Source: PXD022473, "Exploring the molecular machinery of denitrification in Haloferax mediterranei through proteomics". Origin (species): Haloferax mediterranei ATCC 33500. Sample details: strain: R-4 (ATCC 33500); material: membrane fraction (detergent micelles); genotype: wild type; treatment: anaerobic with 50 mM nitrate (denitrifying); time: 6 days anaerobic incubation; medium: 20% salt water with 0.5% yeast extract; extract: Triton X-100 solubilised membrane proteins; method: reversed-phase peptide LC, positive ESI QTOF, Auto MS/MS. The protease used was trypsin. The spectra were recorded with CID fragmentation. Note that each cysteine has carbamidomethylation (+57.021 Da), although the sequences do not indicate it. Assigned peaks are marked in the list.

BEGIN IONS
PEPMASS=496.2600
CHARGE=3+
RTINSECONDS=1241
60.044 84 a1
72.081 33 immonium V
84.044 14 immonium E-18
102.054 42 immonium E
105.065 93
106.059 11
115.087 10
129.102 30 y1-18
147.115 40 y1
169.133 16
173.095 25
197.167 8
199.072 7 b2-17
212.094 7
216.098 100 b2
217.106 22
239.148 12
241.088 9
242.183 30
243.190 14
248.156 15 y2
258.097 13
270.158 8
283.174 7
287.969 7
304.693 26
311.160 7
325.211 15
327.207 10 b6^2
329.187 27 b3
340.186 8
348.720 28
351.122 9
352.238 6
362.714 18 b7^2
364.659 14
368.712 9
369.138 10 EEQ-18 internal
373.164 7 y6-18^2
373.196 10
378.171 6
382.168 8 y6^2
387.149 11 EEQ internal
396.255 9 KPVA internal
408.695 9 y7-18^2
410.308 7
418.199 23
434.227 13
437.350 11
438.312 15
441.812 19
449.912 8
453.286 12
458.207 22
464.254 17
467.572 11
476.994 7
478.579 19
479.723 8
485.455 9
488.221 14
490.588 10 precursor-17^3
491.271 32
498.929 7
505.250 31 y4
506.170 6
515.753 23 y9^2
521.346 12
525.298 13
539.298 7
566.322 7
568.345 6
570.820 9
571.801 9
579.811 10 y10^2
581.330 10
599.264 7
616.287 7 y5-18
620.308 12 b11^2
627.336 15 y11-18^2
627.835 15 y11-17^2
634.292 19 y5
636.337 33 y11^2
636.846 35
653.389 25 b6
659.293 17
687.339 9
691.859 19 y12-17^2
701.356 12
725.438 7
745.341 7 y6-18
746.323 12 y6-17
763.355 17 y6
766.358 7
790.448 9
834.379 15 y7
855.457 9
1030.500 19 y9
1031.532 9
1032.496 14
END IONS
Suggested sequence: SQLKPVAEEQETK (99%)
PTMs: none | Chemical formula: C63H107N17O24 | Precursor error: -6.3 ppm | Bond coverage: 9 of 12 | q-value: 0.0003 | Residues whose order the peaks leave open: S1-Q2, P5-V6, Q10-E11